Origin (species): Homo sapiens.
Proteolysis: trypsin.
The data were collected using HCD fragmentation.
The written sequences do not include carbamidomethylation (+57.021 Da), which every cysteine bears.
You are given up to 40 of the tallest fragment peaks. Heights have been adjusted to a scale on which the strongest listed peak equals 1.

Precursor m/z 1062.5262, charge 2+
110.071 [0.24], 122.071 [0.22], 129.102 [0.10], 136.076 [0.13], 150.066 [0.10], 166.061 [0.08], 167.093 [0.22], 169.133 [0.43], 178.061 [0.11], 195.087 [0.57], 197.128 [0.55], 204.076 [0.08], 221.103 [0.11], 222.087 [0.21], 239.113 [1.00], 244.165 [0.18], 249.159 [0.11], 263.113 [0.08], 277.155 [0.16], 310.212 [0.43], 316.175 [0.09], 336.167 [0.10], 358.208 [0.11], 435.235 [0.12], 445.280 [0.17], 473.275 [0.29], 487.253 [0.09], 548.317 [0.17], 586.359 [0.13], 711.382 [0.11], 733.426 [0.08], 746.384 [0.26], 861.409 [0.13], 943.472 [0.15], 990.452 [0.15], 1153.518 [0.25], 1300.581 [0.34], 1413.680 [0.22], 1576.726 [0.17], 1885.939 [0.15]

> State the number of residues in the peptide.
Number of residues: 17.

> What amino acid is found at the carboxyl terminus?
Lysine (K).

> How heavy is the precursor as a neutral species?
It is 2123.038 Da, since (m/z − 1.00728) × 2 gives that value.

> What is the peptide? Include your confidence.
THPVLYLFYEDMKENPK
Probability: 99%

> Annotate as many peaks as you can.
244.165 (y2), 358.208 (y3), 487.253 (y4), 746.384 (y6), 861.409 (y7), 990.452 (y8), 1153.518 (y9), 1300.581 (y10), 1413.680 (y11), 1576.726 (y12), 1885.939 (y15), 943.472 (y15^2), 239.113 (b2), 336.167 (b3), 435.235 (b4), 548.317 (b5), 711.382 (b6), 129.102 (y1-H2O), 221.103 (b2-H2O), 169.133 (int(PV-CO)), 197.128 (int(PV)), 249.159 (int(LY-CO)), 277.155 (int(LY)), 310.212 (int(PVL)), 473.275 (int(PVLY)), 586.359 (int(PVLYL)), 733.426 (int(PVLYLF)), 110.071 (immonium H), 136.076 (immonium Y)

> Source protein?
Sulfotransferase 1A1 (SULT1A1, P50225), residues 185 to 201; number of other genes with the same peptide: 3.

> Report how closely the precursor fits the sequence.
A theoretical m/z of 1062.5272 puts the error at -0.9 ppm.

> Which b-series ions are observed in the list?
b2, b3, b4, b5 and b6.